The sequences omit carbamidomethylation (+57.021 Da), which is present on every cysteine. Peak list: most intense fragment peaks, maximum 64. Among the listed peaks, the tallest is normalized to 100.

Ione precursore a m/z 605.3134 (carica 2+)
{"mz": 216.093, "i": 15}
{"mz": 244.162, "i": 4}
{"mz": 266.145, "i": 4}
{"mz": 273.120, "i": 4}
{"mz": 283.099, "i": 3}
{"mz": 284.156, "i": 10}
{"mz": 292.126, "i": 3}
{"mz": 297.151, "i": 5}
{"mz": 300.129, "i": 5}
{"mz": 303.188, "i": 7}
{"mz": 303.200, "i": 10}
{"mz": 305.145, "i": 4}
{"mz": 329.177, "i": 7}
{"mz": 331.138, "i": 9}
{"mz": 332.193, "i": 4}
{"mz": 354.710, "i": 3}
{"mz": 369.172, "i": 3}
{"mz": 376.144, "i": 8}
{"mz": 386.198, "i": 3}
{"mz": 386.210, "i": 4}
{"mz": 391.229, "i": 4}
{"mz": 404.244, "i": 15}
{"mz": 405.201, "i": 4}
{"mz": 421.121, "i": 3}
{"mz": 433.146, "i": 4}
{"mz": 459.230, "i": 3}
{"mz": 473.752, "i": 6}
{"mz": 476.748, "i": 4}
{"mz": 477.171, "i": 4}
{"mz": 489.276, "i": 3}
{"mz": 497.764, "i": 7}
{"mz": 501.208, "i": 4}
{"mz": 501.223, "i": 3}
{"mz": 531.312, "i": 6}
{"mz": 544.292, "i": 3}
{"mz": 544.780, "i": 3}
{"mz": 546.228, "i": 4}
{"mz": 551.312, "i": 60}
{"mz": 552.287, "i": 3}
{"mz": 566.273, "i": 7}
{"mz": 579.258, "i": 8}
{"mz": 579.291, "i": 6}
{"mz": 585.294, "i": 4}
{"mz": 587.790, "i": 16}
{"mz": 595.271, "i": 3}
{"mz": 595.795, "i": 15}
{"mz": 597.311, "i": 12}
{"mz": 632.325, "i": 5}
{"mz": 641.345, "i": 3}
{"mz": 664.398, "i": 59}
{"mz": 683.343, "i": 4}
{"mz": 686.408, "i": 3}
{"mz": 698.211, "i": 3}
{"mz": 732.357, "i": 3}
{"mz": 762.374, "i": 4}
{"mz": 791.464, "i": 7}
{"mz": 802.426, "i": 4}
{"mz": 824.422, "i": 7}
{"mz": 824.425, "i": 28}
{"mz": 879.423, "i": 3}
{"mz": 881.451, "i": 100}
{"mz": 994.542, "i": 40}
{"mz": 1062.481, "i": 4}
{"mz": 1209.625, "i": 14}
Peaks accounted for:
216.09 b2
303.20 y3
329.18 b3
331.14 internal-IGC
369.17 b4-NH3
386.20 b4
404.24 y4
497.76 y9++
546.23 b5
551.31 y5
664.40 y6
824.43 y7
881.45 y8
994.54 y9
Best hit: TNIGCIFTGVK
Certainty: 99%
Modified residues: only the fixed ones
Calculated monoisotopic mass: 1208.6223 Da
Error: -8.3 ppm
Share of listed intensity explained: 58%
Bonds covered: 7 of 10
Observed mass: 1208.612 Da
Order not fixed by the main ion series: T1-N2, G9-K11

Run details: The peptides result from digestion with trypsin.